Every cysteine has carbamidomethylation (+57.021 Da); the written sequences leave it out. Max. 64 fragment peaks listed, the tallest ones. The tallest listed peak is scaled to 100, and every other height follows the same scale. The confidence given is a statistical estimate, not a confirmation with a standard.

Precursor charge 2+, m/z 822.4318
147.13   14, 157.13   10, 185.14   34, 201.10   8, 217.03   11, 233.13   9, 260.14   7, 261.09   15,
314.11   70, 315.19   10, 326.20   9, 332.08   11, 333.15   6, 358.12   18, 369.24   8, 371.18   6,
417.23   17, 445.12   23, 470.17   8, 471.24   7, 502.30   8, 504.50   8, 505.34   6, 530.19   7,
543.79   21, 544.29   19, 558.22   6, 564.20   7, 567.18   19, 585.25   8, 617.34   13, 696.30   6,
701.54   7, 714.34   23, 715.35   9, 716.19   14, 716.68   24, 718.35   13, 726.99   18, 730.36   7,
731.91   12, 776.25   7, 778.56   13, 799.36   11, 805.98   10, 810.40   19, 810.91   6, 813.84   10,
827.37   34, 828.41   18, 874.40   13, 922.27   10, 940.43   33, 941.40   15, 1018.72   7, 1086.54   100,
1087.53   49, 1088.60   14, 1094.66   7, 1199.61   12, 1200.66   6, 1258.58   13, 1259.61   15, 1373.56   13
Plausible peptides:
1. LAEMLPDEKDELIK (99%)
Mods: none; Chemical formula: C72H122N16O25S; Share of listed intensity explained: 42%; Bonds covered: 9 of 13; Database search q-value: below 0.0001; Protein match: Aldehyde decarbonylase (Tery_2280, Q112R8); Taxon: Trichodesmium erythraeum; Observed mass: 1642.849 Da; Order taken from the database: L1-A2, P6-D7, E8-K9, E11-L12
Assignments: y9 = 1086.54 | b3 = 314.11 | y9 isotope = 1087.53 | b2 = 185.14 | b4 = 445.12 | y9²⁺ = 543.79 | a4 = 417.23 | y1 = 147.13 | y5 = 617.34 | y7 = 874.40 | y10 = 1199.61 | a2 = 157.13 | y4 = 502.30 | a5 = 530.19 | y2 = 260.14 | y12²⁺ = 730.36 | b5 = 558.22 | y10 isotope = 1200.66

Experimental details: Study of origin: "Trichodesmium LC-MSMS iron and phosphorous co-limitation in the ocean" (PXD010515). The biological source of the sample is Trichodesmium erythraeum IMS101. Sample details: strain: IMS101. Proteins were digested with trypsin. Instrument | Orbitrap Fusion. Expect fragment mass errors of up to 0.5 m/z.